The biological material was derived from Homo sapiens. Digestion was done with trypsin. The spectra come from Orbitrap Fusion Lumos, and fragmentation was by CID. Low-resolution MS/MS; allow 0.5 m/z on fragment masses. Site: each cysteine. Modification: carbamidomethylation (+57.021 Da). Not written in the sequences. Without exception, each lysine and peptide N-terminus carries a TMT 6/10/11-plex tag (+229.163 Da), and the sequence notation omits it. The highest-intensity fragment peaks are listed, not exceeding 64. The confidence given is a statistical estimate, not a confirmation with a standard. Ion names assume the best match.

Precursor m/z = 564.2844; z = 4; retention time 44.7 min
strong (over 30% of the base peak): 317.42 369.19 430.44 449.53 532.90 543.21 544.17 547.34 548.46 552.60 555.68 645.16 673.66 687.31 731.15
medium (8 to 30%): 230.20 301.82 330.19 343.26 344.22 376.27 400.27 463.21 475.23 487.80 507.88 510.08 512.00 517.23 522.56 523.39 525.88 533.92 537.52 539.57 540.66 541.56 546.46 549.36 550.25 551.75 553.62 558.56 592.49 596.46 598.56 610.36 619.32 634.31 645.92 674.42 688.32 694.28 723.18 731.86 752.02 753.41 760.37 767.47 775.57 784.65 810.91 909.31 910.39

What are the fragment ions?
475.23 (y_3) | 687.31 (y_5) | 596.46 (y_7(2+)) | 645.16 (y_8(2+)) | 430.44 (y_8(3+)) | 673.66 (y_9(2+)) | 449.53 (y_9(3+)) | 731.15 (y_10(2+)) | 810.91 (y_11(2+)) | 343.26 (b_1) | 400.27 (b_2) | 547.34 (b_3) | 634.31 (b_4) | 909.31 (b_6) | 784.65 (b_10(2+)) | 910.39 (b_6 isotope)

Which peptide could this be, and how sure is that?
1. LGM[Oxidation]SCDGPFKPDHYR - 99%

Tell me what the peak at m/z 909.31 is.
m/z 909.31 is due to b_6, that is, the first 6 residues (LGMSCD), charge 1+.